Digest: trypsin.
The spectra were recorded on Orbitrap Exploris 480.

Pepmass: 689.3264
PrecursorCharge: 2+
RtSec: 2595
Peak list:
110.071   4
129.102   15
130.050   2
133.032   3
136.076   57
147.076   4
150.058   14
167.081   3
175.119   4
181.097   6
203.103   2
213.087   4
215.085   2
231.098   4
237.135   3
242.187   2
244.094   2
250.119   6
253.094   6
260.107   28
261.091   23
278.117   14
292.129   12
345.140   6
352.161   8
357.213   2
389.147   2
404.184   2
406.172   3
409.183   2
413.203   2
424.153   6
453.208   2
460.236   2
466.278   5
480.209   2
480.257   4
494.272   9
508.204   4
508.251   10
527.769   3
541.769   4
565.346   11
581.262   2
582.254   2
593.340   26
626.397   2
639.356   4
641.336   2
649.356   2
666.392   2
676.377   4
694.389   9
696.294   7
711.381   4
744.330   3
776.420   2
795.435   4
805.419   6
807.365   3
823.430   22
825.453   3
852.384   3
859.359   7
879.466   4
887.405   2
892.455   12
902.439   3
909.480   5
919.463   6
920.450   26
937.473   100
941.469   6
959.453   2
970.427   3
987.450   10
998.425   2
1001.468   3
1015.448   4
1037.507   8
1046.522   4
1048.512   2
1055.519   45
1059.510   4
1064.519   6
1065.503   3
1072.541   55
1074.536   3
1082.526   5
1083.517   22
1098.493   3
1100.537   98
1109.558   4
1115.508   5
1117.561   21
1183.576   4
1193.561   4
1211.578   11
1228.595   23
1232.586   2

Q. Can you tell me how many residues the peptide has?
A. 11 residues long.

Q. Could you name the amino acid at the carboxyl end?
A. It is methionine (M).

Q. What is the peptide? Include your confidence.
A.
* IKDHVTENYQM [98%]

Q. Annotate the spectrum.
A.
ion	m/z
H immonium	110.071
Y immonium	136.076
y_1	150.058
internal TE-CO	203.103
internal TE-H2O	213.087
internal TE	231.098
internal HV	237.135
b_2	242.187
internal EN	244.094
internal DH	253.094
y_2-H2O	260.107
y_2-NH3	261.091
y_2	278.117
internal YQ	292.129
internal TEN	345.140
internal DHV	352.161
b_3	357.213
internal NYQ	406.172
y_3-NH3	424.153
internal DHVT	453.208
b_8-H2O^2	460.236
a_4	466.278
internal KDHV	480.257
b_4	494.272
internal TENY	508.204
b_9-H2O^2	541.769
a_5	565.346
b_5	593.340
a_6	666.392
b_6-H2O	676.377
b_6	694.389
a_7	795.435
b_7-H2O	805.419
b_7	823.430
a_8	909.480
b_8-H2O	919.463
b_8-NH3	920.450
b_8	937.473
a_9	1072.541
b_9-H2O	1082.526
b_9-NH3	1083.517
b_9	1100.537
b_10-NH3	1211.578
b_10	1228.595

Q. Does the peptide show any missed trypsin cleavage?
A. 1 left uncut: after K2.

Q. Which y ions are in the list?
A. y1 and y2.

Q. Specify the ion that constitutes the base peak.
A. m/z 937.473 is due to b_8, that is, the first 8 residues (IKDHVTEN), charge 1+.

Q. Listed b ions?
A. b2, b3, b4, b5, b6, b7, b8, b9 and b10.